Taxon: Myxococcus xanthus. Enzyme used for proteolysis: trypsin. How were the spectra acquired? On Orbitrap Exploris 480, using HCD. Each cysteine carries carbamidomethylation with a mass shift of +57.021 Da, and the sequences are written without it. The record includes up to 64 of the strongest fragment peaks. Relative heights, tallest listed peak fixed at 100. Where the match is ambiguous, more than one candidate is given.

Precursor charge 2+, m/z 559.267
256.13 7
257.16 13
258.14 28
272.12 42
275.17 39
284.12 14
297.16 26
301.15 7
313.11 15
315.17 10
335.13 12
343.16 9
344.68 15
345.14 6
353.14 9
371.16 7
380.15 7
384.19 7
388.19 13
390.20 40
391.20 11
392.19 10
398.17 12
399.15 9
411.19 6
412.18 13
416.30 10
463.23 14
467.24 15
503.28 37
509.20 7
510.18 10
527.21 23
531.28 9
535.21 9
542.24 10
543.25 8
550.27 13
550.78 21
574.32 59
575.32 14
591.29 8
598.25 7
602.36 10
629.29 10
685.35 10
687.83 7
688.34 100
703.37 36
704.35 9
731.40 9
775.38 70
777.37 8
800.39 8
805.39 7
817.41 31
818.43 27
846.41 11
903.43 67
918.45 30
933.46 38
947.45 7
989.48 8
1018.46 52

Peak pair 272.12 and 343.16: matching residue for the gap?
The spacing comes out at 71.04. That corresponds to alanine (A), residue mass 71.04.

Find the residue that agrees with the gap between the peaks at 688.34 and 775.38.
With a residue mass of 87.03, serine (S) matches the gap of 87.04.

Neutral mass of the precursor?
Computed: 1116.519 Da. Method: (m/z − 1.00728) × 2.

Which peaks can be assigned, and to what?
- y3 +NMK, 392.19
- y4 +A, 463.23
- y5 +Q, 591.29
- y6 +P, 688.34
- y6²⁺, 344.68
- y7 +S, 775.38
- y7²⁺, 388.19
- y8 +A, 846.41
- y9 +G, 903.43
- y10 +D, 1018.46
- b3 +VDG, 272.12
- b4 +A, 343.16
- b5-H2O, 412.18
- a4, 315.17
- int. ASP, 256.13
- int. PQA, 297.16
- int. ASPQ, 384.19
- int. PQAN, 411.19
- int. PQANM, 542.24

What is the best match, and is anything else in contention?
VDGASPQANMK [99%]
Looks chimeric with: EATNEALDQK, charge 2, m/z 559.77; its peaks: y2 275.17, y3 390.20, y4 503.28, y5 574.32, y7 817.41, y8 918.45